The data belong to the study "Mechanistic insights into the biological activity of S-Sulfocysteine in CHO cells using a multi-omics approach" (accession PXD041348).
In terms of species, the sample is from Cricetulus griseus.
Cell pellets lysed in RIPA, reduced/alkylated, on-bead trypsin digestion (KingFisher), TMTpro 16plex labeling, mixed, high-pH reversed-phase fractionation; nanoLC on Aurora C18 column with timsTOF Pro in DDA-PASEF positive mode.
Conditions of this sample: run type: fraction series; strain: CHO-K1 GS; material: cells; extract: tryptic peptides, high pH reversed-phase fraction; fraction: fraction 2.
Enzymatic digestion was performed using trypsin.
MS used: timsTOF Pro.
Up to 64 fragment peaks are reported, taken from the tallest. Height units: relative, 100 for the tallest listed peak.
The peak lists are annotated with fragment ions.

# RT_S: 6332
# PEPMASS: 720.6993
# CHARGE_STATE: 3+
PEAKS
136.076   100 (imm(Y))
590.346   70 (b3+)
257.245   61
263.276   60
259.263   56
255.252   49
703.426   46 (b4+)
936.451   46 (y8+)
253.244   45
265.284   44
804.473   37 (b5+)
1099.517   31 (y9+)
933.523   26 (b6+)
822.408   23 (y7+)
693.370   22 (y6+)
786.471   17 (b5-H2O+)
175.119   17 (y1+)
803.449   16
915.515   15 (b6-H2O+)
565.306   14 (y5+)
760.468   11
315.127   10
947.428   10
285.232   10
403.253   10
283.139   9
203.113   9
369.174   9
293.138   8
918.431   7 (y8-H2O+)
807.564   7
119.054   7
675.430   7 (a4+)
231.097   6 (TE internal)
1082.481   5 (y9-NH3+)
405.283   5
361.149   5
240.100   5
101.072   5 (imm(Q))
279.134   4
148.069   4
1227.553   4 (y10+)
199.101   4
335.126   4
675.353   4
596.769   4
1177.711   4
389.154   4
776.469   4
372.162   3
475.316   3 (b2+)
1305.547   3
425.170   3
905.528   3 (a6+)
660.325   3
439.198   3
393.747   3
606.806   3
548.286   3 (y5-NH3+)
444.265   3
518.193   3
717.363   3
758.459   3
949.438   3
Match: (+304.21)-VADLTEQYNEQYGAVR
Chance of being right: 99%
Mods: a TMTpro tag on the N-terminus | Molecular formula: C88[13C]7H147N23[15N]2O32 | Calculated monoisotopic mass: 2159.0820 Da | Mass error: -2.7 ppm | Matched intensity: 50% | Cleavages seen: 11 of 15 | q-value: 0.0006 | Residues whose order the peaks leave open: V1-A2, Y12-V15